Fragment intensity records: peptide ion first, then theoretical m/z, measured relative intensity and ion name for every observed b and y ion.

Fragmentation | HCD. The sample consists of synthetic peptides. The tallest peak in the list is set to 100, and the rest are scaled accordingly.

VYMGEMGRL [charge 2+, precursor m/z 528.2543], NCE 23
793.370, 100.0 <y7>
662.329, 53.0 <y6>
263.139, 48.0 <b2>
956.433, 13.0 <y8>
397.188, 12.0 <y7++>
476.265, 9.0 <y4>
478.720, 9.0 <y8++>
132.102, 5.0 <y1>
605.308, 5.0 <y5>
345.224, 4.0 <y3>
394.180, 4.0 <b3>
451.201, 1.0 <b4>
462.707, 1.0 <b8++>
580.244, 1.0 <b5>

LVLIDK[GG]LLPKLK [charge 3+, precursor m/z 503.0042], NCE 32
485.345, 100.0 <y4>
647.926, 95.0 <y10++>
213.160, 53.0 <b2>
591.384, 40.0 <y9++>
1068.678, 38.0 <y8>
534.842, 37.0 <y8++>
598.429, 30.0 <y5>
711.513, 22.0 <y6>
260.197, 14.0 <y2>
147.113, 12.0 <y1>
477.329, 11.0 <y7++>
953.651, 10.0 <y7>
326.244, 8.0 <b3>
909.577, 8.0 <b7>
1181.762, 7.0 <y9>
388.292, 6.0 <y3>
796.493, 4.0 <b6>
243.176, 2.0 <y4++>

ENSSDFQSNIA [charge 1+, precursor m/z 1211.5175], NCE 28
1122.470, 100.0 <b10>
808.311, 62.2 <b7>
680.252, 43.3 <b6>
1009.386, 41.1 <b9>
895.343, 40.0 <b8>
532.273, 35.5 <y5>
533.184, 34.4 <b5>
244.093, 16.7 <b2>

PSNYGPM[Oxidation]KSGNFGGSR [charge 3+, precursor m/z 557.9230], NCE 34
781.359, 100.0 <y8>
694.327, 54.0 <y7>
376.194, 49.0 <y4>
185.092, 42.0 <b2>
299.135, 38.0 <b3>
605.785, 35.0 <y12++>
523.262, 32.0 <y5>
577.275, 30.0 <y11++>
909.454, 30.0 <y9>
175.119, 24.0 <y1>
787.854, 19.0 <y15++>
519.220, 17.0 <b5>
687.317, 15.0 <y13++>
455.230, 13.0 <y9++>
637.305, 13.0 <y6>
744.338, 12.0 <y14++>
462.198, 8.0 <b4>
319.172, 7.0 <y3>
528.748, 6.0 <y10++>
518.232, 3.0 <b10++>
677.298, 3.0 <b13++>
1056.489, 3.0 <y10>
1153.542, 3.0 <y11>
1210.563, 2.0 <y12>

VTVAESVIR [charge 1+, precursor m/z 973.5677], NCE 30
474.303, 100.0 <y4>
175.119, 80.0 <y1>
587.304, 17.0 <b6>
288.203, 15.0 <y2>
500.271, 15.0 <b5>
371.229, 13.0 <b4>
686.372, 11.0 <b7>
300.192, 10.0 <b3>
603.346, 5.0 <y5>
674.383, 5.0 <y6>
201.123, 4.0 <b2>
387.271, 4.0 <y3>

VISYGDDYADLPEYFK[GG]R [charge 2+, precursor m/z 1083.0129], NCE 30
953.484, 100.0 <y6>
1066.568, 32.0 <y7>
1181.595, 23.0 <y8>
1252.632, 21.0 <y9>
213.160, 14.0 <b2>
727.389, 12.0 <y4>
300.192, 10.0 <b3>
175.119, 9.0 <y1>
564.325, 9.0 <y3>
1415.695, 9.0 <y10>
417.257, 8.0 <y2>
1702.771, 7.0 <y13>
1530.722, 5.0 <y11>
856.431, 4.0 <y5>
1645.749, 4.0 <y12>
1099.458, 3.0 <b10>
1952.866, 3.0 <y15>
913.394, 2.0 <b8>
933.421, 2.0 <y14++>
976.937, 2.0 <y15++>
635.304, 1.0 <b6>
984.431, 1.0 <b9>
1865.834, 1.0 <y14>

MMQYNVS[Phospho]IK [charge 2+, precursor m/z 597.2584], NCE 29
803.370, 100.0 <y6>
263.088, 92.0 <b2>
391.147, 72.0 <b3>
427.195, 53.0 <y3>
1062.469, 38.0 <y8>
147.113, 36.0 <y1>
931.428, 32.0 <y7>
640.307, 31.0 <y5>
260.197, 19.0 <y2>
531.738, 16.0 <y8++>

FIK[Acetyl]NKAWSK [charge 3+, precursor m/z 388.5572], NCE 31
452.256, 100.0 <y7++>
234.145, 59.0 <y2>
733.399, 45.0 <y6>
508.798, 39.0 <y8++>
491.261, 37.0 <y4>
420.224, 36.0 <y3>
147.113, 33.0 <y1>
619.356, 22.0 <y5>
216.136, 18.0 <b3++>
903.505, 18.0 <y7>
261.160, 6.0 <b2>
431.265, 6.0 <b3>
367.203, 3.0 <y6++>

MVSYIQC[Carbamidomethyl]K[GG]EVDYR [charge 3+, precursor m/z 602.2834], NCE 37
338.182, 100.0 <y2>
1083.489, 29.0 <y7>
681.320, 20.0 <y5>
175.119, 19.0 <y1>
1211.547, 19.0 <y8>
552.278, 14.0 <y4>
231.116, 13.0 <b2>
453.209, 13.0 <y3>
923.458, 13.0 <y6>
1324.631, 7.0 <y9>
318.148, 4.0 <b3>
542.248, 2.0 <y7++>